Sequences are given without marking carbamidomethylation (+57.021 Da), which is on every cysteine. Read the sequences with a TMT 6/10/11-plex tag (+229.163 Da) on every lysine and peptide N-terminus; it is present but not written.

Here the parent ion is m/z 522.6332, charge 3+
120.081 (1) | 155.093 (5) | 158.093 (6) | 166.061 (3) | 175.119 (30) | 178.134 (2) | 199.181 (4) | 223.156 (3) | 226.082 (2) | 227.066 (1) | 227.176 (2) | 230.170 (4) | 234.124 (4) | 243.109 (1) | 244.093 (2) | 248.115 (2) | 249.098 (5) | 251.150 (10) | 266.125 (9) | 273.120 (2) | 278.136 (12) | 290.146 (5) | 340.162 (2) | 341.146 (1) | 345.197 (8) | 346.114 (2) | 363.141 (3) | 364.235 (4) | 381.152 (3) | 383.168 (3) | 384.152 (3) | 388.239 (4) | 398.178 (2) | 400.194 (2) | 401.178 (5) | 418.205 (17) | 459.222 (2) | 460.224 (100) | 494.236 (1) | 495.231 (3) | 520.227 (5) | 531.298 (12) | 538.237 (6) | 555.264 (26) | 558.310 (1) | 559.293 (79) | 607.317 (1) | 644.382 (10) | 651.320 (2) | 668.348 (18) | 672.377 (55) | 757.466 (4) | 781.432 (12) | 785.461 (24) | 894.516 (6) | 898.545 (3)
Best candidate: DDVIIILHQDR [0.99]
Modifications: only the fixed ones
Elemental formula: C66[13C]4H117N18[15N]O21
Calculated mass: 1564.8776 Da
Share of listed intensity explained: 89%
Neutral mass: 1564.878 Da
Residues whose order the peaks leave open: none
Annotation:
120.081 (1) unassigned | 155.093 (5) unassigned | 158.093 (6) y(1)-17 | 166.061 (3) unassigned | 175.119 (30) y(1) | 178.134 (2) unassigned | 199.181 (4) II-28 internal | 223.156 (3) LH-28 internal | 226.082 (2) unassigned | 227.066 (1) unassigned | 227.176 (2) II internal | 230.170 (4) tag ion | 234.124 (4) unassigned | 243.109 (1) unassigned | 244.093 (2) QD internal | 248.115 (2) unassigned | 249.098 (5) unassigned | 251.150 (10) LH internal | 266.125 (9) HQ internal | 273.120 (2) y(2)-17 | 278.136 (12) y(4)(2+) | 290.146 (5) y(2) | 340.162 (2) unassigned | 341.146 (1) unassigned | 345.197 (8) b(1) | 346.114 (2) unassigned | 363.141 (3) unassigned | 364.235 (4) ILH internal | 381.152 (3) HQD internal | 383.168 (3) unassigned | 384.152 (3) unassigned | 388.239 (4) unassigned | 398.178 (2) unassigned | 400.194 (2) y(3)-18 | 401.178 (5) y(3)-17 | 418.205 (17) y(3) | 459.222 (2) unassigned | 460.224 (100) b(2) | 494.236 (1) LHQD internal | 495.231 (3) unassigned | 520.227 (5) unassigned | 531.298 (12) a(3) | 538.237 (6) y(4)-17 | 555.264 (26) y(4) | 558.310 (1) unassigned | 559.293 (79) b(3) | 607.317 (1) unassigned | 644.382 (10) a(4) | 651.320 (2) y(5)-17 | 668.348 (18) y(5) | 672.377 (55) b(4) | 757.466 (4) a(5) | 781.432 (12) y(6) | 785.461 (24) b(5) | 894.516 (6) y(7) | 898.545 (3) b(6)

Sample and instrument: The sample: organism: Eulimnogammarus verrucosus; material: whole body; setting: lake littoral, field collected. Proteolysis: trypsin. Acquisition was done on Q Exactive HF. Fragment m/z values are singly charged equivalents where a charge could be assigned, and as recorded otherwise.